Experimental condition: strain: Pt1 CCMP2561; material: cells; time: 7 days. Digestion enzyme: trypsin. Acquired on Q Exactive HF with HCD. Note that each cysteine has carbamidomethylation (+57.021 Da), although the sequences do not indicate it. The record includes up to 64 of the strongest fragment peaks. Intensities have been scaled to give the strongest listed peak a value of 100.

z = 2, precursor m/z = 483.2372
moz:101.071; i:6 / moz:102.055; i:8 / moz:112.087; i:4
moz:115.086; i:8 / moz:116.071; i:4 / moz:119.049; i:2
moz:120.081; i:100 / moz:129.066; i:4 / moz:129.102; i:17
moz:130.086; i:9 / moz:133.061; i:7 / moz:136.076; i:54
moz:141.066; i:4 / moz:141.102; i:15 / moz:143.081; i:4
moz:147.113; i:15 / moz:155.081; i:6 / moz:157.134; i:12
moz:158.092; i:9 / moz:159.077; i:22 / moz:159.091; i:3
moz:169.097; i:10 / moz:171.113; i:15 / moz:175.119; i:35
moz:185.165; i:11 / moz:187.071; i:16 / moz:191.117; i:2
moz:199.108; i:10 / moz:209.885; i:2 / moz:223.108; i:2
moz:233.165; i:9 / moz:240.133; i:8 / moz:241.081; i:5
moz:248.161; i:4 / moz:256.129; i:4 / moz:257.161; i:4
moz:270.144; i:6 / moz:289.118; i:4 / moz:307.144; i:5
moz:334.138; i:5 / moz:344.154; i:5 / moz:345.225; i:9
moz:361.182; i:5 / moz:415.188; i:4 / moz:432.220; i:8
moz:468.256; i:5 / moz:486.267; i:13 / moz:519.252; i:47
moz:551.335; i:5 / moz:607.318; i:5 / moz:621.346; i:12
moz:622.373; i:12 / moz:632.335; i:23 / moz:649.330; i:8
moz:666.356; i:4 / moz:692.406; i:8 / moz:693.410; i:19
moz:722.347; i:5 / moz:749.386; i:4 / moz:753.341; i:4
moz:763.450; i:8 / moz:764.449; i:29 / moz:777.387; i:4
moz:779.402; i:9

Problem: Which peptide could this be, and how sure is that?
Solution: DAFLSAGER
Assignment confidence: very high
Could also be: n/a

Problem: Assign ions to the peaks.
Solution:
imm E	102.06
imm R-NH3	112.09
imm F	120.08
y1-NH3	158.09
a2	159.08
y1	175.12
b2	187.07
b3	334.14
y3-NH3	344.15
y3	361.18
y4-NH3	415.19
y4	432.22
y5	519.25
y6	632.34
y7	779.40

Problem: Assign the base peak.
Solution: Peak m/z 120.081 -> imm F: the immonium ion of phenylalanine.